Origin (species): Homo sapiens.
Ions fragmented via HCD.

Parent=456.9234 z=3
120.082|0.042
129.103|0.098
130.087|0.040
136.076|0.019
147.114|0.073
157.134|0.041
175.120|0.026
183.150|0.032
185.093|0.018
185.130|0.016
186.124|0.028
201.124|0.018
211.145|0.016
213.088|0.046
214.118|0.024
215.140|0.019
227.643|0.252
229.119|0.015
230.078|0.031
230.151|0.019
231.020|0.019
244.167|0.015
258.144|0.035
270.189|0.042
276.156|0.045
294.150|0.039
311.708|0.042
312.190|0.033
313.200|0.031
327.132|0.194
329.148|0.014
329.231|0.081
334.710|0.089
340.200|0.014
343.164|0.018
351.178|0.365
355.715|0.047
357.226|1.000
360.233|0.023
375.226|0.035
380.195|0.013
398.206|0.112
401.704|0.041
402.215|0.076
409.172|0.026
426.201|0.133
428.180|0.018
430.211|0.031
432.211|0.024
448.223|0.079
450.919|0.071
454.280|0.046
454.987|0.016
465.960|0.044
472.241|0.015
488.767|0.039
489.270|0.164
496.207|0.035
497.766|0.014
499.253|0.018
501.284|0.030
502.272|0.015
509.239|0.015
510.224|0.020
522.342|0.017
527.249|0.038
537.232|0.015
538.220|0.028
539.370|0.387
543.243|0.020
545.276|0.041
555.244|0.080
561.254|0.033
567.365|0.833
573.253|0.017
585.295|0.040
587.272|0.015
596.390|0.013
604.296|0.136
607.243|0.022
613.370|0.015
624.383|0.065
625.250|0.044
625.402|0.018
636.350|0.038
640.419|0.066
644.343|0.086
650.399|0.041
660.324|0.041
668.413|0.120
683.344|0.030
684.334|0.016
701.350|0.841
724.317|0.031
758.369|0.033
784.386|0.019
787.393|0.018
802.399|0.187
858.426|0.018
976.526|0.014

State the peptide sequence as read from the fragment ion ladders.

A precursor at m/z 456.9234 with charge 3+ means a neutral mass of 1367.748 Da.

y series from the C-terminal end, starting value H2O + H+ (19.018):
y1 147.114: +128.096 = K
y2 276.156: +129.042 = E
y3 375.226: +99.070 = V
y4 489.270: +114.044 = N
y5 604.296: +115.026 = D
y6 701.350: +97.054 = P
y7 802.399: +101.049 = T
What remains between the final y ion and the whole peptide (MH+)? 566.36 = a gap of unknown composition

b series read N-terminus first; origin at a proton (1.007):
b? 357.226: +356.219 = a gap of unknown composition
b? 454.280: +97.054 = P
b? 567.365: +113.085 = L/I
b? 668.413: +101.048 = T

Result: {356.219}PLTPDNVEK, incomplete where a mass is shown. L stands for leucine or isoleucine, which have the same mass.

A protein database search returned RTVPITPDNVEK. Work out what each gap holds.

The gap of 356.219 is RTV, calculated 356.217.
Total: 1367.741 Da calculated, 1367.748 Da from the precursor.

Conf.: 0.99
Matched peaks:
- y1-H2O, 129.103
- y1-NH3, 130.087
- y1, 147.114
- internal-PI-CO, 183.150
- internal-PD-CO, 185.093
- internal-NV-CO, 186.124
- internal-TV, 201.124
- internal-PI, 211.145
- internal-PD, 213.088
- internal-NV, 214.118
- internal-IT, 215.140
- b4 2+, 227.643
- internal-VE, 229.119
- internal-DN, 230.078
- y2-H2O, 258.144
- y2, 276.156
- internal-PDN, 327.132
- internal-DNV, 329.148
- a3, 329.231
- b6 2+, 334.710
- b3-NH3, 340.200
- internal-NVE, 343.164
- y6 2+, 351.178
- b3, 357.226
- y3, 375.226
- y7 2+, 401.704
- internal-PDNV, 426.201
- internal-TPDN, 428.180
- precursor-H2O 3+, 450.919
- b4, 454.280
- y4-NH3, 472.241
- b9-H2O 2+, 488.767
- y4, 489.270
- a5, 539.370
- internal-PDNVE, 555.244
- b5, 567.365
- y5-NH3, 587.272
- y5, 604.296
- a6, 640.419
- b6-H2O, 650.399
- b6, 668.413
- y6-H2O, 683.344
- y6, 701.350
- y7-H2O, 784.386
- y7, 802.399
- b9-H2O, 976.526